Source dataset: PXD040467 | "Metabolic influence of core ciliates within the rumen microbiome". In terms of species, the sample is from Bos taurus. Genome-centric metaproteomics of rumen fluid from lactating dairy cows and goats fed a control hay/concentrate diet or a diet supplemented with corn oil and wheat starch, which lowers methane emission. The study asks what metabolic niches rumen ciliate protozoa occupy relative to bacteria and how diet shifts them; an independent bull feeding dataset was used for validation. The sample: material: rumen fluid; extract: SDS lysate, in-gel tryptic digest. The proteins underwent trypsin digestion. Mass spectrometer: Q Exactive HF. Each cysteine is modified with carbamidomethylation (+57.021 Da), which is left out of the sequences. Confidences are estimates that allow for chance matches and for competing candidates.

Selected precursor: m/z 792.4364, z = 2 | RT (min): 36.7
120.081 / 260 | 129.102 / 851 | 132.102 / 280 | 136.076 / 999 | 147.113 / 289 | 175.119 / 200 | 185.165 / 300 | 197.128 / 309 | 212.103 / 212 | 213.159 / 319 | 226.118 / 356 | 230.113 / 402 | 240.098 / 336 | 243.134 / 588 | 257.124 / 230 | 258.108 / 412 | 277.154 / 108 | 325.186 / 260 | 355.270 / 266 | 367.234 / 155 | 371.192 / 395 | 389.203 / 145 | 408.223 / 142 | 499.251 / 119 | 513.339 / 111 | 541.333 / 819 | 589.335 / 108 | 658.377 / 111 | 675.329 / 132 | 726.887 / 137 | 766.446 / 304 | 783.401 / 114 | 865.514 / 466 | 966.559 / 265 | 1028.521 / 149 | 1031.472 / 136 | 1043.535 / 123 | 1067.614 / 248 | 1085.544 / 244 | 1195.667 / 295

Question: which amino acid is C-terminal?
Residue: leucine or isoleucine (L/I).

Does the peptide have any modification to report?
No.

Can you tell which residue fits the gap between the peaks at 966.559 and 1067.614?
Observed 101.055, residue mass 101.048, matched to threonine (T).

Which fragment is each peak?
132.102 (y1), 243.134 (y2-H2O), 325.186 (internal PQV), 355.270 (b3), 371.192 (y3-H2O), 389.203 (y3), 499.251 (y4-H2O), 513.339 (a5), 541.333 (b5), 589.335 (b11-H2O++), 726.887 (b13++), 766.446 (b7), 865.514 (b8), 966.559 (b9), 1043.535 (y9), 1067.614 (b10), 1195.667 (b11)

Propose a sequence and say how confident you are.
{"KLIGEPQVTTQQEI": "99%"}

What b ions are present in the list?
b3, b5, b7, b8, b9, b10, b11 and b13.